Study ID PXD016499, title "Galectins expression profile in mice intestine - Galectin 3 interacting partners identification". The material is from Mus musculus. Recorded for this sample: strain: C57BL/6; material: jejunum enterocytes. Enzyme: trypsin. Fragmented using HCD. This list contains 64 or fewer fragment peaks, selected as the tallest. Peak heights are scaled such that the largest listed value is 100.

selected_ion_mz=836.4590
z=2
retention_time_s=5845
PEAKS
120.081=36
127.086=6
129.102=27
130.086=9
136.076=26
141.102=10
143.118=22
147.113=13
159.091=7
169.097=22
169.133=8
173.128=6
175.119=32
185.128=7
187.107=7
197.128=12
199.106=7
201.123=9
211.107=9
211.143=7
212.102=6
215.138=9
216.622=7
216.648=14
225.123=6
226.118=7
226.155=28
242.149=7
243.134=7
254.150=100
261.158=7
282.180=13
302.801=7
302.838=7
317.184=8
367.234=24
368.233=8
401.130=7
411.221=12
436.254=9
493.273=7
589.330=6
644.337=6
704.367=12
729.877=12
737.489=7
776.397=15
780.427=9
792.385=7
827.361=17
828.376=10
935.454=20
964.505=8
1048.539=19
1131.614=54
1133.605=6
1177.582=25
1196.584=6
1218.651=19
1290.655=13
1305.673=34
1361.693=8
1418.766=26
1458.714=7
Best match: (+26.02)-VQLSSPGQLFTALER (low, 40%)
Precursor neutral mass: 1670.903 Da
Fragment ions:
imm. F	120.081
LS-CO internal	173.128
y1	175.119
AL internal	185.128
LS internal	201.123
LE-CO internal	215.138
LE-H2O internal	225.123
a2	226.155
QL internal	242.149
LE internal	243.134
b2	254.150
LF internal	261.158
b3	367.234
b4-H2O	436.254
y5	589.330
y12-H2O 2+	644.337
y10	1131.614
y11	1218.651
y12	1305.673
y13	1418.766